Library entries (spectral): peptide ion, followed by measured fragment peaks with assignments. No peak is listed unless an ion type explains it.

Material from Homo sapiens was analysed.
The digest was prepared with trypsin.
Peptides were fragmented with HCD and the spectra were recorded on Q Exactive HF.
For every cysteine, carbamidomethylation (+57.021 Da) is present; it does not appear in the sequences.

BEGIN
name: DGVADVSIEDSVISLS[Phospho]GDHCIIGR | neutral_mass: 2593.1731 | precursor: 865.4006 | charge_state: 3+
m/z | I(rel) | assignment
:-: | :-: | :-:
173.056 | 166 | b2
175.119 | 73 | y1
232.141 | 300 | y2
244.130 | 383 | a3
272.124 | 999 | b3
286.140 | 147 | internal-VAD
343.162 | 243 | b4
345.225 | 146 | y3
440.178 | 210 | b5-H2O
458.189 | 342 | b5
529.263 | 118 | a6
539.248 | 94 | b6-H2O
557.258 | 177 | b6
655.339 | 102 | y12-H3PO4^2+
704.326 | 86 | y12^2+
755.400 | 156 | y6
805.904 | 101 | y15-H3PO4^2+
870.424 | 272 | y7
919.413 | 158 | y16^2+
926.963 | 159 | y17-H3PO4^2+
927.461 | 236 | y17-H3PO4^2+ isotope
970.482 | 678 | y18-H3PO4^2+
975.953 | 102 | y17^2+
976.457 | 143 | y17^2+ isotope
996.469 | 123 | y9-H3PO4
1019.471 | 470 | y18^2+
1069.008 | 102 | y19^2+
1069.509 | 204 | y19^2+ isotope
1077.530 | 245 | y20-H3PO4^2+
1078.032 | 394 | y20-H3PO4^2+ isotope
1094.447 | 133 | y9
1109.552 | 76 | y10-H3PO4
1113.049 | 352 | y21-H3PO4^2+
1113.550 | 657 | y21-H3PO4^2+ isotope
1126.519 | 155 | y20^2+
1127.020 | 267 | y20^2+ isotope
1162.038 | 198 | y21^2+
1196.587 | 318 | y11-H3PO4
1294.564 | 204 | y11
1309.672 | 174 | y12-H3PO4
1407.646 | 109 | y12
END
Est. probability: 0.99

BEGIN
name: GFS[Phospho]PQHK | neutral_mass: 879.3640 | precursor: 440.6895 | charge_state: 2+
m/z | I(rel) | assignment
:-: | :-: | :-:
110.072 | 128 | imm H
120.081 | 261 | imm F
129.103 | 759 | y1-H2O
130.087 | 129 | y1-NH3
147.113 | 207 | y1
177.103 | 357 | a2
205.098 | 110 | b2
266.162 | 91 | y2-H2O
267.145 | 56 | y2-NH3
274.119 | 394 | b3-H3PO4
284.172 | 191 | y2
289.656 | 999 | y5-H3PO4^2+
363.179 | 44 | internal-PQH
363.191 | 91 | y6-H3PO4^2+
372.096 | 49 | b3
391.701 | 416 | precursor-H3PO4^2+
491.273 | 61 | y4-H2O
509.284 | 479 | y4
578.306 | 156 | y5-H3PO4
636.290 | 30 | b6-H3PO4
658.271 | 33 | y5-H2O
676.282 | 82 | y5
END
Est. probability: 0.99